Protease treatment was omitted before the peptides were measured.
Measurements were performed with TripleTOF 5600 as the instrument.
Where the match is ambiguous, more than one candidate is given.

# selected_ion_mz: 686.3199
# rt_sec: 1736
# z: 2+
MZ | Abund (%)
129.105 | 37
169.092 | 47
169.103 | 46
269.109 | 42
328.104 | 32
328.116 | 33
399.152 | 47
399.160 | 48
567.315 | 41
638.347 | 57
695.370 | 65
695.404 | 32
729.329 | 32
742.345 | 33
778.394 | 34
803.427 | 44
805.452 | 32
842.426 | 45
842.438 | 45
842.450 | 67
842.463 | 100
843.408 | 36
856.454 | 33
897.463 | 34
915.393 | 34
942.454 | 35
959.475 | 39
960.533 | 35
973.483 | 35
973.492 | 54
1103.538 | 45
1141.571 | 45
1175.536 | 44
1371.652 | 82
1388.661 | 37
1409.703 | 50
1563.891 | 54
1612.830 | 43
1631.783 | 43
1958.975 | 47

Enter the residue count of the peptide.
13 residues.

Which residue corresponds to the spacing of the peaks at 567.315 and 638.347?
The observed gap, 71.032, agrees with the residue mass of alanine (A), 71.037.

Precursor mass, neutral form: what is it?
In daltons, 1370.625, from (m/z − 1.00728) × 2.

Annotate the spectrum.
y2 = 269.109, b3 = 328.116, b4 = 399.152, y5 = 567.315, y6 = 638.347, y7 = 695.370, y8 = 842.438, b9-H2O = 915.393, y9 = 973.483, b11 = 1103.538, y11 = 1141.571

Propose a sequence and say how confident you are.
DDPAMFGAKGLSY
Confidence in the match: confident
Other possibilities: none close

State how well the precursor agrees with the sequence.
The theoretical value, m/z 686.3161, yields a relative error of +5.5 ppm.

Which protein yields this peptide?
Adenosine deaminase 2 (ADA2, Q9NZK5), residues 441 to 453.

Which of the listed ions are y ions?
y2, y5, y6, y7, y8, y9 and y11.